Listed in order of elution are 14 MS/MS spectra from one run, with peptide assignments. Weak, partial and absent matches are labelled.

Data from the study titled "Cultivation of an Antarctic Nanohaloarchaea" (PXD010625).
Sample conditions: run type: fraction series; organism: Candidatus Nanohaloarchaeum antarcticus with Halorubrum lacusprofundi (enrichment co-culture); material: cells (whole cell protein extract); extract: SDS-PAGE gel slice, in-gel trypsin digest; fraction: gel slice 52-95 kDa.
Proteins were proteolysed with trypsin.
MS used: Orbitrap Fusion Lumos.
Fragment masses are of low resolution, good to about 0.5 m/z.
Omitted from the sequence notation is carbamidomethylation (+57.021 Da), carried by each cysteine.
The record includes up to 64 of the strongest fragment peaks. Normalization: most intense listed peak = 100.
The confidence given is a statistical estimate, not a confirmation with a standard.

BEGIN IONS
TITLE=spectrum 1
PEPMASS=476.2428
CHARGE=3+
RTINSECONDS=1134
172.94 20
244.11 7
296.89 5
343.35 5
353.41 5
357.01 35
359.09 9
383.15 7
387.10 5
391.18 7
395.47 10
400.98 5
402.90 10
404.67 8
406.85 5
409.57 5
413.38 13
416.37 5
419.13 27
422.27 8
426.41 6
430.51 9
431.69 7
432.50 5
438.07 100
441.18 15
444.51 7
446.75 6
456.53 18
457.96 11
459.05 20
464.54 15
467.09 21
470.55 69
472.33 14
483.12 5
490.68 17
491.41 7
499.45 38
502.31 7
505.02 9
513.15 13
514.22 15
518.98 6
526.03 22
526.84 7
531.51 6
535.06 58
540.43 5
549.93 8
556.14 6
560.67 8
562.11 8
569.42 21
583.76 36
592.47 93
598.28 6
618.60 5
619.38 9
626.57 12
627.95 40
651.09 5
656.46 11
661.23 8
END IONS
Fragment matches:
- 413.38: y7++
- 499.45: y9++ +AT
- 535.06: y10++ +A
- 357.01: y10+++
- 592.47: y11++ +D
- 395.47: y11+++
- 627.95: y12++ +A
- 419.13: y12+++
- 656.46: y13++ +G
- 438.07: y13+++
- 172.94: b2+ +DG
- 244.11: b3+ +A
- 359.09: b4+ +D
- 470.55: precursor-H2O+++
Top candidate: DGADAATPSRRPGR
Confidence: fairly confident

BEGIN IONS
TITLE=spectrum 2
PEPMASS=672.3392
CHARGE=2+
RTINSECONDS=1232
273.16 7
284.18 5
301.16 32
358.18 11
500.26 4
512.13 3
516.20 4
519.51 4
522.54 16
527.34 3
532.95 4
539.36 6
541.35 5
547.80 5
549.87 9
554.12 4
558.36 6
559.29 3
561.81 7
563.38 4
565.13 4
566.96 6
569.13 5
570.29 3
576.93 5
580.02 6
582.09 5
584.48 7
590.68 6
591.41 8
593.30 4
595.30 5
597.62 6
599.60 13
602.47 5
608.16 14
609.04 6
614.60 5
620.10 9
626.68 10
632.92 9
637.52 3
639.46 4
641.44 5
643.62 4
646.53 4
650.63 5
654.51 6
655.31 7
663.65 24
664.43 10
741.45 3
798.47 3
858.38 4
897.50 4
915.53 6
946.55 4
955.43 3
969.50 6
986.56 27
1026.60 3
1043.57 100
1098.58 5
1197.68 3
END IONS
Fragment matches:
- 946.55: y8+
- 1043.57: y9+ +P
- 522.54: y9++
- 301.16: b2+ +YH
- 512.13: b4+ +PN
- 969.50: b8+
- 1098.58: b9+ +E
- 549.87: b9++
- 1197.68: b10+ +V
- 599.60: b10++
- 1026.60: y9-NH3+
- 593.30: b5-H2O+
- 273.16: a2+
- 358.18: y3-NH3+ or y6-H2O++
- 663.65: precursor-H2O++
Top candidate: YHPNVSRDEVK
Confidence: fairly confident

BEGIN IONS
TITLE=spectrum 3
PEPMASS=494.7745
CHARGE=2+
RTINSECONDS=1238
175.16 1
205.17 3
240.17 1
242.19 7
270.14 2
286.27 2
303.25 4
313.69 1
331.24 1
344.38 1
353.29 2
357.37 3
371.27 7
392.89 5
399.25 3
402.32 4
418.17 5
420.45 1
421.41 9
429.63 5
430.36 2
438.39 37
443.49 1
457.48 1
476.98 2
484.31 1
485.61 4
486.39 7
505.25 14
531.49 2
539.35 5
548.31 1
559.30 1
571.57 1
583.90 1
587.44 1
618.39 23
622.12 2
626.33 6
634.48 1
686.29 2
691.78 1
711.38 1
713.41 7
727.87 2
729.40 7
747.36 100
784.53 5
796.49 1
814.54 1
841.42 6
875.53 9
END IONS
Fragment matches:
- 418.17: y4+
- 505.25: y5+ +S
- 618.39: y6+ +L
- 747.36: y7+ +E
- 875.53: y8+ +K
- 438.39: y8++
- 242.19: b2+ +IK
- 371.27: b3+ +E
- 729.40: y7-H2O+
Top candidate: IKELSGGER
Confidence: fairly confident

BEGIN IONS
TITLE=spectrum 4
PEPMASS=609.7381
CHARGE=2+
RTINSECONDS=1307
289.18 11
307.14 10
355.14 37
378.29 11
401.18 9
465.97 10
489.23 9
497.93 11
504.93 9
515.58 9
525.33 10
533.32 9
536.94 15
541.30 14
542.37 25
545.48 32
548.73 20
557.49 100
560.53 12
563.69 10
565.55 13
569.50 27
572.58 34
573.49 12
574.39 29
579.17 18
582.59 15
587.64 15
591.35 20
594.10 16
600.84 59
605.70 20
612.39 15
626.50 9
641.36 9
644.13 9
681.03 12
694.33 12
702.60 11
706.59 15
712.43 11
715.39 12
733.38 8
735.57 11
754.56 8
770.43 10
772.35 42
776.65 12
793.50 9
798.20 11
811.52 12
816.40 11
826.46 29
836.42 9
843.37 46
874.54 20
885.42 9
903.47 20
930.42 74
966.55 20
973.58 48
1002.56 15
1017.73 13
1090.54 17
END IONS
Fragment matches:
- 307.14: y2+ +CK
- 378.29: y3+ +A
- 541.30: y4+ +Y
- 612.39: y5+ +A
- 772.35: y6+ +C
- 843.37: y7+ +A
- 930.42: y8+ +S
- 465.97: y8++
- 1090.54: y9+ +C
- 289.18: b3+ +GAC
- 600.84: precursor-H2O++
Top candidate: GACSACAYACK
Confidence: confident

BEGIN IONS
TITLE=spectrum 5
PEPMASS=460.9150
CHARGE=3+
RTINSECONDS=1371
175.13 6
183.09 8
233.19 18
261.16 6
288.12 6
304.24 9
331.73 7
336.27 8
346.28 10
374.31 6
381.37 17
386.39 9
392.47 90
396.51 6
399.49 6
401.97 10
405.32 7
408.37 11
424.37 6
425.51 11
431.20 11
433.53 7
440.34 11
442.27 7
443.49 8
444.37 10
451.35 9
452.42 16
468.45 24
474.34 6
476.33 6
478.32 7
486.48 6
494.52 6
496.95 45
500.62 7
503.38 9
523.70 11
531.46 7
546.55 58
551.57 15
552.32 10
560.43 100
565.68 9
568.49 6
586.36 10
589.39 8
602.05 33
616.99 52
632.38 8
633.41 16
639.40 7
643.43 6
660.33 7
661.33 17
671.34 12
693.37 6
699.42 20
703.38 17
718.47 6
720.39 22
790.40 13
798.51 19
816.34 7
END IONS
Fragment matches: no ion series assigned
Top candidate: no reliable match

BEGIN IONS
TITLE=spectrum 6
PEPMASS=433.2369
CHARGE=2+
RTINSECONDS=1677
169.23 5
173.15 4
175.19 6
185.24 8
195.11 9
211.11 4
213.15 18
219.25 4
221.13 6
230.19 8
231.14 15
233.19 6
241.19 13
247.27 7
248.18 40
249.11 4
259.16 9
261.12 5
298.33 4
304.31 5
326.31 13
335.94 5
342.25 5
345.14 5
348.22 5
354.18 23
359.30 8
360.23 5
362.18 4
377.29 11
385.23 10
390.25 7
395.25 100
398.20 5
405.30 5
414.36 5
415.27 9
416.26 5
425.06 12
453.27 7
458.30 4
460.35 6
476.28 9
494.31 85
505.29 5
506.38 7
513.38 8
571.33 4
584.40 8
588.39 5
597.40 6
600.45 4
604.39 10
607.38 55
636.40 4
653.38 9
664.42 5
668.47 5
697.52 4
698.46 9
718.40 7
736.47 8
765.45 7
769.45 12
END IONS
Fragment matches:
- 248.18: y2+ +TK
- 395.25: y3+ +F
- 494.31: y4+ +V
- 607.38: y5+ +I
- 736.47: y6+ +E
- 259.16: b2+ +EE
- 230.19: y2-H2O+
- 377.29: y3-H2O+
- 476.28: y4-H2O+
- 718.40: y6-H2O+
- 241.19: b2-H2O+
- 354.18: b3-H2O+
- 453.27: b4-H2O+
- 231.14: a2+ or y2-NH3+
Top candidate: EEIVFTK
Confidence: fairly confident

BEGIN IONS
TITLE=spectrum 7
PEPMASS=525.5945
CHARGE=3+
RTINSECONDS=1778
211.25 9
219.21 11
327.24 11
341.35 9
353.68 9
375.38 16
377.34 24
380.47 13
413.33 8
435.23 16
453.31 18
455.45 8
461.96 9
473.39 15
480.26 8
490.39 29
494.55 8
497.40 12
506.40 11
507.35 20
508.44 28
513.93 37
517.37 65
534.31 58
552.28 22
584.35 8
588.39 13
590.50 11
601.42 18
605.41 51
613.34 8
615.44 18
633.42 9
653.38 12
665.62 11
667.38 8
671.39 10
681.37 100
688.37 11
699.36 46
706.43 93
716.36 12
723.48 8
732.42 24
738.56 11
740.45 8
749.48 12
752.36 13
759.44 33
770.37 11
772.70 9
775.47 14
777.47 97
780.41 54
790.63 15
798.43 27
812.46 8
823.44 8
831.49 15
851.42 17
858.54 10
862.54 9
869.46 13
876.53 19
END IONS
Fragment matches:
- 377.34: y3+ +TEK
- 490.39: y4+ +L
- 605.41: y5+ +D
- 706.43: y6+ +T
- 777.47: y7+ +A
- 876.53: y8+ +V
- 723.48: y13++
- 453.31: b4+
- 552.28: b5+ +V
- 699.36: b6+ +F
- 798.43: b7+ +V
- 869.46: b8+ +A
- 588.39: y5-NH3+
- 681.37: b6-H2O+
- 780.41: b7-H2O+
- 671.39: a6+
- 435.23: b4-H2O+ or b8++
- 534.31: b5-H2O+ or b10-H2O++
Top candidate: EADHVFVATDLTEK
Confidence: confident

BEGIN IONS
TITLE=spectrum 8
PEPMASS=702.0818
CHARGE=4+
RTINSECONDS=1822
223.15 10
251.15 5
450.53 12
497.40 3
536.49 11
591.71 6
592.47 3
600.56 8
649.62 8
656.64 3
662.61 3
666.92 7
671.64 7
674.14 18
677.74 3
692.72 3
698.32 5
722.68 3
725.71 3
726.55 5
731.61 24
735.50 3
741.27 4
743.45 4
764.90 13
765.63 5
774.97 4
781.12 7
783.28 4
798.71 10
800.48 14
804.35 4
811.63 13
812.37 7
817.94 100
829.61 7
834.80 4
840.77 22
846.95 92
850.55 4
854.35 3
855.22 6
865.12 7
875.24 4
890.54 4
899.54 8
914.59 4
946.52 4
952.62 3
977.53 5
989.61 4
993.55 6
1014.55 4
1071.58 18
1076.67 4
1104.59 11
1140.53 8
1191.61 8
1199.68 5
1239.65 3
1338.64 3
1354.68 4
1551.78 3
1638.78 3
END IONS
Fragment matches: no ion series assigned
Top candidate: no peptide assigned

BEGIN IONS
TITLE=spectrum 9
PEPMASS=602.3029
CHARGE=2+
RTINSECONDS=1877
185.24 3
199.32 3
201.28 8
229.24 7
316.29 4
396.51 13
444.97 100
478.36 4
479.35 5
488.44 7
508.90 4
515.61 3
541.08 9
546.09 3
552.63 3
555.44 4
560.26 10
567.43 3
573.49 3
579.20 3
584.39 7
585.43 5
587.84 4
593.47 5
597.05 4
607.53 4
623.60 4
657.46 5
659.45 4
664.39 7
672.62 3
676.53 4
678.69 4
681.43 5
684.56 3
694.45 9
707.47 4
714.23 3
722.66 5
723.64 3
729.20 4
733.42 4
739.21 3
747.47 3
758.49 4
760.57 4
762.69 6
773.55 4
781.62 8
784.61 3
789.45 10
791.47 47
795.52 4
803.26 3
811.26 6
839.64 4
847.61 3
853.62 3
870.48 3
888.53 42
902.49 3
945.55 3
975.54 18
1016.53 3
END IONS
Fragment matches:
- 478.36: y4+
- 694.45: y6+ +SE
- 791.47: y7+ +P
- 396.51: y7++
- 888.53: y8+ +P
- 444.97: y8++
- 975.54: y9+ +S
- 229.24: b2+ +DL
- 316.29: b3+ +S
- 773.55: y7-H2O+
- 870.48: y8-H2O+
- 201.28: a2+
Top candidate: DLSPPSEFVGR
Confidence: fairly confident

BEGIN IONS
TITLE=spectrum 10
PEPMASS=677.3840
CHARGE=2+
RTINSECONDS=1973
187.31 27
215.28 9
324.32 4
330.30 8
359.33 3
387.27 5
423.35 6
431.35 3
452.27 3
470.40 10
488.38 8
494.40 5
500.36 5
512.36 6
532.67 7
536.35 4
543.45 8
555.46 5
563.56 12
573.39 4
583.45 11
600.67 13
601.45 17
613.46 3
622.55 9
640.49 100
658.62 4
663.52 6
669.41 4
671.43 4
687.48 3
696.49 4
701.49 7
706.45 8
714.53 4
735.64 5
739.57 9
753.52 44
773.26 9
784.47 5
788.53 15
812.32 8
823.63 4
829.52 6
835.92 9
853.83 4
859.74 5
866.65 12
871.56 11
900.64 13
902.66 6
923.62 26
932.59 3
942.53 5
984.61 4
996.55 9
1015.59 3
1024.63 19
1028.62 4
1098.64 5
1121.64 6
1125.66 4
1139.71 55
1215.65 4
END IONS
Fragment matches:
- 543.45: y5+
- 640.49: y6+ +P
- 753.52: y7+ +L
- 866.65: y8+ +I
- 923.62: y9+ +G
- 1024.63: y10+ +T
- 1139.71: y11+ +D
- 215.28: b2+ +TI
- 330.30: b3+ +D
- 431.35: b4+ +T
- 488.38: b5+ +G
- 601.45: b6+ +I
- 714.53: b7+ +L
- 622.55: y6-H2O+
- 735.64: y7-H2O+
- 1121.64: y11-H2O+
- 470.40: b5-H2O+
- 583.45: b6-H2O+
- 696.49: b7-H2O+
- 187.31: a2+
- 573.39: a6+
Top candidate: TIDTGILPPEVAK
Confidence: fairly confident

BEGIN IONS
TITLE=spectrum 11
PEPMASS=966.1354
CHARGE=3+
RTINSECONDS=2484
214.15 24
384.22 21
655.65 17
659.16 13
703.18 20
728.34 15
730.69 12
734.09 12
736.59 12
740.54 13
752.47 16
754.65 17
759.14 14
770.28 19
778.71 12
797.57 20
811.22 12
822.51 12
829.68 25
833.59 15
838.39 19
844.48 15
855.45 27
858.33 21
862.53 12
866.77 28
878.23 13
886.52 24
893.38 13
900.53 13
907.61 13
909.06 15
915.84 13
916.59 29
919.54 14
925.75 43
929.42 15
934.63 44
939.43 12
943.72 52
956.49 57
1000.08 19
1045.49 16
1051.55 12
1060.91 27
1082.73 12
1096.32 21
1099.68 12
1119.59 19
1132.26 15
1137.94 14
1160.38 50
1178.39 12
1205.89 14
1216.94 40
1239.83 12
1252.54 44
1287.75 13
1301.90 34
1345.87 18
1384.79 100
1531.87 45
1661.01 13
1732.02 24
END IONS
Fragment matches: no ion series assigned
Top candidate: none found

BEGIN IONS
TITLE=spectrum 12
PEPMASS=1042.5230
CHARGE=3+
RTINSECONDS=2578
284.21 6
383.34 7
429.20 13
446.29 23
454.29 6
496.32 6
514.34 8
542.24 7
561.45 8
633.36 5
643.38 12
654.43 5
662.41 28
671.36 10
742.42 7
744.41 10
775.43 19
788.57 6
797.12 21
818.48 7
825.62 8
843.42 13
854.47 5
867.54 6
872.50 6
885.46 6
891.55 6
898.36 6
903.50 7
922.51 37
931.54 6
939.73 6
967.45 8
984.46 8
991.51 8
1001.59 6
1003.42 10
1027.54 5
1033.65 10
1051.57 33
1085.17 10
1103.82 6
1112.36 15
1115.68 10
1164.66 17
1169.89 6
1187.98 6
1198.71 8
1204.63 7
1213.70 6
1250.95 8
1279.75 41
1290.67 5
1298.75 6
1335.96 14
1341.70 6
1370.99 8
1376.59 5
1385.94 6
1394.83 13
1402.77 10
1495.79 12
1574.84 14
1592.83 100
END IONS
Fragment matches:
- 446.29: y4+
- 561.45: y5+ +D
- 662.41: y6+ +T
- 775.43: y7+ +I
- 922.51: y8+ +F
- 1051.57: y9+ +E
- 1164.66: y10+ +L
- 1279.75: y11+ +D
- 1394.83: y12+ +D
- 1495.79: y13+ +T
- 1592.83: y14+ +P
- 797.12: y14++
- 514.34: b5+
- 1204.63: b11+
- 429.20: y4-NH3+
- 1033.65: y9-H2O+
- 1574.84: y14-H2O+
- 284.21: b3-H2O+
- 496.32: b5-H2O+
- 643.38: b6-H2O+
- 744.41: b7-H2O+
- 843.42: b8-H2O+
- 1402.77: b13-H2O+
- 633.36: a6+
Top candidate: EATVLFTVQNTESLPTDDLEFITDGTIR
Confidence: confident

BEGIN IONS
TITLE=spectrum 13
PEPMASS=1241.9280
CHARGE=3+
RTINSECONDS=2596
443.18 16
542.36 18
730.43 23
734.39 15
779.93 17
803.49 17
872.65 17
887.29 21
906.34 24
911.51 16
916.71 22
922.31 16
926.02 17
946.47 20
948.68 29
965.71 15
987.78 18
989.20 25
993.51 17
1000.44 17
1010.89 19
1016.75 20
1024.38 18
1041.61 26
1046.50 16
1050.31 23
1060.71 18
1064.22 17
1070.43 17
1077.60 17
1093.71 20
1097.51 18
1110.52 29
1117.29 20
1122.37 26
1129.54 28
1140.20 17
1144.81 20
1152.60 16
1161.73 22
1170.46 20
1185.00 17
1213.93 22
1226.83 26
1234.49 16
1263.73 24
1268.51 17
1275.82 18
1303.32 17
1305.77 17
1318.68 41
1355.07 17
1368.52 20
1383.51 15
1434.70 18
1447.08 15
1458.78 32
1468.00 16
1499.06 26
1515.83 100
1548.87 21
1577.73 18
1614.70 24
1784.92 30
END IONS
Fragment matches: no ion series assigned
Top candidate: no peptide assigned

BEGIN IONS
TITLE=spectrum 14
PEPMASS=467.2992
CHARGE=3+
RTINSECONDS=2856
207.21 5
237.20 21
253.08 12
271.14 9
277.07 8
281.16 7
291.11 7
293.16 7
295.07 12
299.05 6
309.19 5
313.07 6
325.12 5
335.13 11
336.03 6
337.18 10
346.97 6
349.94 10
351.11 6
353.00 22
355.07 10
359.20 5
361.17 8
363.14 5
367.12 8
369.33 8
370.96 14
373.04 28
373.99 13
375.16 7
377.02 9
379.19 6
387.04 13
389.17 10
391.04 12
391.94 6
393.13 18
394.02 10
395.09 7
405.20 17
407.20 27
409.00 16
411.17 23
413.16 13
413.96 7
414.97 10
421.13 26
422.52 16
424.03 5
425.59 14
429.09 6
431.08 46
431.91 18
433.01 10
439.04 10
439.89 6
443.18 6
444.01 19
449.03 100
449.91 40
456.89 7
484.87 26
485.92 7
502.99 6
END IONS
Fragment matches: no ion series assigned
Top candidate: unidentified